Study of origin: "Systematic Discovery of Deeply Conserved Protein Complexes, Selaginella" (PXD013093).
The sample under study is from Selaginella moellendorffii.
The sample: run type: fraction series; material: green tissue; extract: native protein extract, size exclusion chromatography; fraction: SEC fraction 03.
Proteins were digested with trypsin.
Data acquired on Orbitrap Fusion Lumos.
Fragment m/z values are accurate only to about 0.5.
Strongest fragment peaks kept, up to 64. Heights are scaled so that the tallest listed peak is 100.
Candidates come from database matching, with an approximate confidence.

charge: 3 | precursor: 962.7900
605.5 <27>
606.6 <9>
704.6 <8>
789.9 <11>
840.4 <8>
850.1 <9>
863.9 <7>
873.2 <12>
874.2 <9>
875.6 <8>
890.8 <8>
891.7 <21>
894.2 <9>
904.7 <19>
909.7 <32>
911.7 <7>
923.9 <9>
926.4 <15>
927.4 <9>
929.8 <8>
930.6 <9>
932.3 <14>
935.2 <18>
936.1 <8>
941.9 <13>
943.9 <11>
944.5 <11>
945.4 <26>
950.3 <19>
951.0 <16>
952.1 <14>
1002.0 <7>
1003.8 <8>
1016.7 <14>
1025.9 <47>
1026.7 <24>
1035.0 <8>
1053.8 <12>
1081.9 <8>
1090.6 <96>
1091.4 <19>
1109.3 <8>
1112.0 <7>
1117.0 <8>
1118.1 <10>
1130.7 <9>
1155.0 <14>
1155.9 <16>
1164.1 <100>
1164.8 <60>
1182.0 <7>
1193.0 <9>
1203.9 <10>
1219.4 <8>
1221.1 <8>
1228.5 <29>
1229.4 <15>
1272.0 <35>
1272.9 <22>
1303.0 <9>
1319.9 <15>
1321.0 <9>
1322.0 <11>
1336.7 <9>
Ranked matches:
1. VDESEFEEN[Deamidated]EVYAIDIVTSTGEGKPK [75%]
2. other [25%]
Observed mass: 2885.348 Da
Identified fragments: y10 (1003.8), y15++ (789.9), y19++ (1025.9), y20++ (1090.6), y21++ (1164.1), y22++ (1228.5), y23++ (1272.0), y24++ (1336.7)